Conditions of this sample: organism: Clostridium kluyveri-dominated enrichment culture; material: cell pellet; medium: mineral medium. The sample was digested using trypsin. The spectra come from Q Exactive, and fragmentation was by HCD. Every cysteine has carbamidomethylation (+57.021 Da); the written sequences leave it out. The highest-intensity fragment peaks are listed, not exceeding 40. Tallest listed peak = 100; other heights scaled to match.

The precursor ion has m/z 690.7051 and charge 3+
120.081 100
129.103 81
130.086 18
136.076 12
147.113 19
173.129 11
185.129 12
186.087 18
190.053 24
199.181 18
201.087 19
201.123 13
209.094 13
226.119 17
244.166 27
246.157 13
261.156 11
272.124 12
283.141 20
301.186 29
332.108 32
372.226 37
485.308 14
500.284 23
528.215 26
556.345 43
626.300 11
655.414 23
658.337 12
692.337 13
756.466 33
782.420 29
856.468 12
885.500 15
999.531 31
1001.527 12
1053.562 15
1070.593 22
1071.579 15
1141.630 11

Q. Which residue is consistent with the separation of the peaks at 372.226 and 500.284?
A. That is a gap of 128.058, so it matches glutamine (Q) (residue mass 128.059).

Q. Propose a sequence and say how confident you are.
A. GSVKQPGQFAANETVAIAGPK [almost certain, 99%]

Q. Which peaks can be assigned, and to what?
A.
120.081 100 imm(F)
129.103 81 y1-H2O
130.086 18 y1-NH3
136.076 12 ?
147.113 19 y1
173.129 11 int. TV-CO
185.129 12 int. AI
186.087 18 int. GQ
190.053 24 ?
199.181 18 ?
201.087 19 ?
201.123 13 int. TV
209.094 13 ?
226.119 17 b3-H2O
244.166 27 y2
246.157 13 ?
261.156 11 ?
272.124 12 ?
283.141 20 int. QPG
301.186 29 y3
332.108 32 ?
372.226 37 b4
485.308 14 y5
500.284 23 b5
528.215 26 ?
556.345 43 y6
626.300 11 ?
655.414 23 y7
658.337 12 ?
692.337 13 ?
756.466 33 y8
782.420 29 b8
856.468 12 ?
885.500 15 y9
999.531 31 y10
1001.527 12 ?
1053.562 15 b11-H2O
1070.593 22 y11
1071.579 15 b11
1141.630 11 y12

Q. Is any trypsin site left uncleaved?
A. The sequence shows 1: after K4.